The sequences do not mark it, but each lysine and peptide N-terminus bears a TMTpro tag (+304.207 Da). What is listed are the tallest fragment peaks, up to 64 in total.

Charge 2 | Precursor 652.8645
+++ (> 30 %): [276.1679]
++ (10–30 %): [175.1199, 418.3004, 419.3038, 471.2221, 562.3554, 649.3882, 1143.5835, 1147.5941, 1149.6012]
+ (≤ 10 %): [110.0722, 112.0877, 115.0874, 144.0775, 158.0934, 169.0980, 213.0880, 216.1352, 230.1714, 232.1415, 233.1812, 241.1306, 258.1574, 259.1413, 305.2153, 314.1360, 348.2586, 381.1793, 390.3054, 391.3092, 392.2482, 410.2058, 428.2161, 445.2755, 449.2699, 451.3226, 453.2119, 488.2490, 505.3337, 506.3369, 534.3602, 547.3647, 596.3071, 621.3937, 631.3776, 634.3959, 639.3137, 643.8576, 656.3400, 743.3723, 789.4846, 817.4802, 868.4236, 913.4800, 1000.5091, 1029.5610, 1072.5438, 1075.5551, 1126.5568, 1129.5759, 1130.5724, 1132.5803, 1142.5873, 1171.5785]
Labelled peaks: 175.1199 y1 +R, 276.1679 y2 +T, 488.2490 y4 +PD, 656.3400 y6 +PA, 743.3723 y7 +S, 913.4800 y9 +GL, 392.2482 b1 +S, 449.2699 b2 +G, 562.3554 b3 +L, 649.3882 b4 +S, 817.4802 b6 +PA, 1029.5610 b8 +PD, 158.0934 y1-NH3, 258.1574 y2-H2O, 259.1413 y2-NH3, 471.2221 y4-NH3, 639.3137 y6-NH3, 631.3776 b4-H2O, 534.3602 a3, 621.3937 a4, 789.4846 a6, 643.8576 prec-H2O++, 169.0980 internal-PA, 213.0880 internal-PD, 314.1360 internal-PDT, 381.1793 internal-PAPD, 112.0877 immonium R-NH3, 305.2153 tag ion
Match: SGLSPAPDTR [secure, 99%]
Mods: only the fixed ones; Molecular formula: C49[13C]7H94N14[15N]2O19; Calculated monoisotopic mass: 1303.7057 Da; Share of listed intensity explained: 58%; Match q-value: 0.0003; Source protein: Sialoadhesin (Siglec1, Q62230); Organism: Mus musculus; Measured neutral mass: 1303.714 Da; Residues the ladder does not order: P5-A6, P7-D8

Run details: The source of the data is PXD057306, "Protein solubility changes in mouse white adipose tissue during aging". The sample comes from Mus musculus. Sample conditions: run type: fraction series; material: white adipose tissue; fraction: basic pH reverse phase fraction 19. The proteins underwent trypsin digestion. Spectra from Q Exactive HF, fragmentation method HCD.